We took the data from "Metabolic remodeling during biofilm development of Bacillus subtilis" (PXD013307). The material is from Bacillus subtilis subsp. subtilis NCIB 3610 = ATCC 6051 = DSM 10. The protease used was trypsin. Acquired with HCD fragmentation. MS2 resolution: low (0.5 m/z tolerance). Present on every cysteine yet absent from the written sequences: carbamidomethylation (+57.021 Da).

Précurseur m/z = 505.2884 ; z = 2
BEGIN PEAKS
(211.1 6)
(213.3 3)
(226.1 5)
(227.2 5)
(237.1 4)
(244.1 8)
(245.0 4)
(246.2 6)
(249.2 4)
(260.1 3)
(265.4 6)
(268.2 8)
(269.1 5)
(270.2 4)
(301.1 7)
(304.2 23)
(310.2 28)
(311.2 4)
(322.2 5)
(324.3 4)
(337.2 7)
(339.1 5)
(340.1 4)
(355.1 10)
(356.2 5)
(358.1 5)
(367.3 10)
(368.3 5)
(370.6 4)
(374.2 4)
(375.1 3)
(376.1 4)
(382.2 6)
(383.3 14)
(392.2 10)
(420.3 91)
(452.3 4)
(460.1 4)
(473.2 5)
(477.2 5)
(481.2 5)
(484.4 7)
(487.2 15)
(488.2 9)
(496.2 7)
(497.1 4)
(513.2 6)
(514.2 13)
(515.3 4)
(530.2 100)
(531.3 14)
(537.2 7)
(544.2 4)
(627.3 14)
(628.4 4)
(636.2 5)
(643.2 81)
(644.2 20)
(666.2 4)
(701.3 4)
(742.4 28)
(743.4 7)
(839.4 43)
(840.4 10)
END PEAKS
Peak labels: 304.2 -> y2, 530.2 -> y4, 643.2 -> y5, 742.4 -> y6, 839.4 -> y7, 420.3 -> y7 2+, 268.2 -> b3, 367.3 -> b4, 513.2 -> y4-NH3, 452.3 -> a5, 531.3 -> y4 M+1, 644.2 -> y5 M+1, 743.4 -> y6 M+1, 840.4 -> y7 M+1
Possible identities:
1. GLPVLPEER (confident)
Calculated monoisotopic mass: 1008.5604 Da; Precursor error: +1.8 ppm; Bonds covered: 5 of 8; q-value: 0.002